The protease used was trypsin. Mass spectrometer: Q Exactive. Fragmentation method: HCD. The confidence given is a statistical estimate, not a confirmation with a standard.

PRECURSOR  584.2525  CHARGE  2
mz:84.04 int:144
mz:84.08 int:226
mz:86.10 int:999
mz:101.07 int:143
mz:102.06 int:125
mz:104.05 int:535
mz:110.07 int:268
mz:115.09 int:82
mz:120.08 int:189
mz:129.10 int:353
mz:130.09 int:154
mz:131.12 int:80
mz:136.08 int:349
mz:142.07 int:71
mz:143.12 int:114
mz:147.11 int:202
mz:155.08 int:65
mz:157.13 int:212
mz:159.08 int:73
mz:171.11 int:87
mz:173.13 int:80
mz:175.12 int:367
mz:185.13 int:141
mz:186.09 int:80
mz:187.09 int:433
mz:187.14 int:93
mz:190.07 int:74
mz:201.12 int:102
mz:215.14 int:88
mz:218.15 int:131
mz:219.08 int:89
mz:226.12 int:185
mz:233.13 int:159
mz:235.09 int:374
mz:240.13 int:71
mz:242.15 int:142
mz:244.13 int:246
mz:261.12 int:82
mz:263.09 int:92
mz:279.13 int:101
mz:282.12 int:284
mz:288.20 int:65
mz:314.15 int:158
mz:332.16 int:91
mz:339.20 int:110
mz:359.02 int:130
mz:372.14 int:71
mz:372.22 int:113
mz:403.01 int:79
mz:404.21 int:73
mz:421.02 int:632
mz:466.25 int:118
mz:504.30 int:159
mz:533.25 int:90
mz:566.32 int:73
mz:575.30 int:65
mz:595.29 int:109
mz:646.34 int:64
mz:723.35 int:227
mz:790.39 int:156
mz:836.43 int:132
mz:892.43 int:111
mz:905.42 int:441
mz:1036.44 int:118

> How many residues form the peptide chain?
Length: 11 residues.

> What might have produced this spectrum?
MMDGSLEADAK
Conf.: 0.99
Alternatives: none

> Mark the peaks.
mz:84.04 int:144 immonium E-H2O
mz:84.08 int:226 immonium K-NH3
mz:86.10 int:999 immonium L/I
mz:101.07 int:143 n/a
mz:102.06 int:125 immonium E
mz:104.05 int:535 immonium M
mz:110.07 int:268 n/a
mz:115.09 int:82 n/a
mz:120.08 int:189 n/a
mz:129.10 int:353 y1-H2O
mz:130.09 int:154 y1-NH3
mz:131.12 int:80 n/a
mz:136.08 int:349 n/a
mz:142.07 int:71 n/a
mz:143.12 int:114 n/a
mz:147.11 int:202 y1
mz:155.08 int:65 n/a
mz:157.13 int:212 n/a
mz:159.08 int:73 n/a
mz:171.11 int:87 n/a
mz:173.13 int:80 n/a
mz:175.12 int:367 n/a
mz:185.13 int:141 n/a
mz:186.09 int:80 n/a
mz:187.09 int:433 n/a
mz:187.14 int:93 n/a
mz:190.07 int:74 n/a
mz:201.12 int:102 y2-NH3
mz:215.14 int:88 n/a
mz:218.15 int:131 y2
mz:219.08 int:89 n/a
mz:226.12 int:185 n/a
mz:233.13 int:159 n/a
mz:235.09 int:374 a2
mz:240.13 int:71 n/a
mz:242.15 int:142 n/a
mz:244.13 int:246 n/a
mz:261.12 int:82 n/a
mz:263.09 int:92 b2
mz:279.13 int:101 n/a
mz:282.12 int:284 n/a
mz:288.20 int:65 n/a
mz:314.15 int:158 n/a
mz:332.16 int:91 n/a
mz:339.20 int:110 n/a
mz:359.02 int:130 n/a
mz:372.14 int:71 n/a
mz:372.22 int:113 n/a
mz:403.01 int:79 n/a
mz:404.21 int:73 y4
mz:421.02 int:632 n/a
mz:466.25 int:118 n/a
mz:504.30 int:159 n/a
mz:533.25 int:90 y5
mz:566.32 int:73 n/a
mz:575.30 int:65 n/a
mz:595.29 int:109 n/a
mz:646.34 int:64 y6
mz:723.35 int:227 n/a
mz:790.39 int:156 y8
mz:836.43 int:132 n/a
mz:892.43 int:111 n/a
mz:905.42 int:441 y9
mz:1036.44 int:118 n/a

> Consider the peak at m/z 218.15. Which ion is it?
m/z 218.15 represents y2, namely the last 2 residues (AK), charge 1+.

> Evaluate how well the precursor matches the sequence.
theoretical_mz=584.2547; error=-3.7 ppm.

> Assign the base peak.
What appears at m/z 86.10 is immonium L/I, namely the immonium ion of leucine or isoleucine.